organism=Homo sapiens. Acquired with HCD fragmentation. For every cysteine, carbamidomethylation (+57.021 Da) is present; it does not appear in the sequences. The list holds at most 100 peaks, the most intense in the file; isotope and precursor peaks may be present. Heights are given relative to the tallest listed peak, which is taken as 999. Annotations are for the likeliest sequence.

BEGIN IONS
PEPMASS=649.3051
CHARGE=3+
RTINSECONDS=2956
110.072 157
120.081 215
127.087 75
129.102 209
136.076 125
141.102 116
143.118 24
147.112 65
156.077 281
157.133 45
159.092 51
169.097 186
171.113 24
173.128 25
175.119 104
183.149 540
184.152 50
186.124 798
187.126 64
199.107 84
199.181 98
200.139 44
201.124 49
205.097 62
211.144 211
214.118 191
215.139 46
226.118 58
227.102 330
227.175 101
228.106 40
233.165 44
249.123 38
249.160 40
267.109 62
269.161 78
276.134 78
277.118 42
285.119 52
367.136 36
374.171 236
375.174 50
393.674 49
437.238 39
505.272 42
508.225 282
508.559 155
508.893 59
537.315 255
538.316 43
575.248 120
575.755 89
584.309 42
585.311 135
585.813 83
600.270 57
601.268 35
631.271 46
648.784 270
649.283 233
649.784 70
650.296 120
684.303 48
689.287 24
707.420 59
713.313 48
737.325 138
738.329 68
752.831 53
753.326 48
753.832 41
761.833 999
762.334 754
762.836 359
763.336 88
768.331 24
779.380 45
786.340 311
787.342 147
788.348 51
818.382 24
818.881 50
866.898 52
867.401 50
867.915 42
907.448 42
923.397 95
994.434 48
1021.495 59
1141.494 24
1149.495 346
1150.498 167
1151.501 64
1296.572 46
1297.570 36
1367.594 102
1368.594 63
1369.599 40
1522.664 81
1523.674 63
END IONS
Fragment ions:
761.83 → y12 2+
186.12 → a2
762.33 → y12 2+ iso1
183.15 → int PL-CO
762.84 → y12 2+ iso2
1149.50 → y9
227.10 → int PE
786.34 → y6
156.08 → y1
374.17 → int PEF
120.08 → F immonium
211.14 → int PL
214.12 → b2
1150.50 → y9 iso1
110.07 → H immonium
787.34 → y6 iso1
737.33 → int PEFPEH
575.25 → y9 2+
923.40 → y7
575.76 → y9 2+ iso1
763.34 → y12 2+ iso3
199.11 → int PE-CO
1522.66 → y12
276.13 → int FQ
738.33 → int PEFPEH iso1
1151.50 → y9 iso2
187.13 → a2 iso1
1523.67 → y12 iso1
267.11 → y2-H2O
600.27 → int PEFPE
752.83 → y12-H2O 2+
285.12 → y2
866.90 → y14 2+
788.35 → y6 iso2
184.15 → int PL-CO iso1
375.17 → int PEF iso1
867.40 → y14 2+ iso1
393.67 → y6 2+
713.31 → y11 2+
631.27 → int PFQEE
1296.57 → y10
277.12 → int EF
584.31 → int PLPEF
228.11 → int PE iso1
437.24 → int PLPE
249.12 → int EF-CO
1297.57 → y10 iso1
601.27 → int PEFPE iso1
768.33 → y6-H2O
689.29 → y5
818.38 → y13 2+
Possible peptides:
#1 NVPLPEFPEHPFQEEH (0.99)
Modifications: none | Molecular formula: C90H124N22O27 | Calculated mass: 1944.9006 Da | Share of listed intensity explained: 66% | Observed mass: 1944.893 Da